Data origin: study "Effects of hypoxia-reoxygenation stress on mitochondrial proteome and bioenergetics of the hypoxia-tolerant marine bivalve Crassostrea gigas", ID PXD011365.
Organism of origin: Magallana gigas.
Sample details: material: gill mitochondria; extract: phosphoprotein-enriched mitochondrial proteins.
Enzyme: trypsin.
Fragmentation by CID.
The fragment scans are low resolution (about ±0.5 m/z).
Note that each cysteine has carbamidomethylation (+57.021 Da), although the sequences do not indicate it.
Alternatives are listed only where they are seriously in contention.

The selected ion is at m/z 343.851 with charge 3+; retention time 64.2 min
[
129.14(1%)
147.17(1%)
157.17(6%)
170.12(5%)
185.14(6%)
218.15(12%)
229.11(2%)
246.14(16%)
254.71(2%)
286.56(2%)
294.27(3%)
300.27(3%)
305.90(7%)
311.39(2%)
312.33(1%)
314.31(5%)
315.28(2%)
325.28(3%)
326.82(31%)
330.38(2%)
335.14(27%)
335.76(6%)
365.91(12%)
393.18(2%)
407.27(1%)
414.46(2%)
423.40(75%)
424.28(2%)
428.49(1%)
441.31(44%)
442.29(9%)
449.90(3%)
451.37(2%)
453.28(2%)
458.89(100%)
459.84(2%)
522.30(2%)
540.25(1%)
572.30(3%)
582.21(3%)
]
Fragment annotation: 294.27: y2 +FK, 522.30: y4 +DL, 330.38: y5²⁺ +H, 365.91: y6²⁺ +A, 423.40: y7²⁺ +D, 458.89: y8²⁺ +A, 185.14: b2 +LA, 300.27: b3 +D, 157.17: a2
Leading candidate: LADAHDLFK (0.99)
Elemental formula: C47H72N12O14
Intensity explained: 51%
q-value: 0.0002
Measured neutral mass: 1028.531 Da
Order not shown by the fragments: D6-L7, F8-K9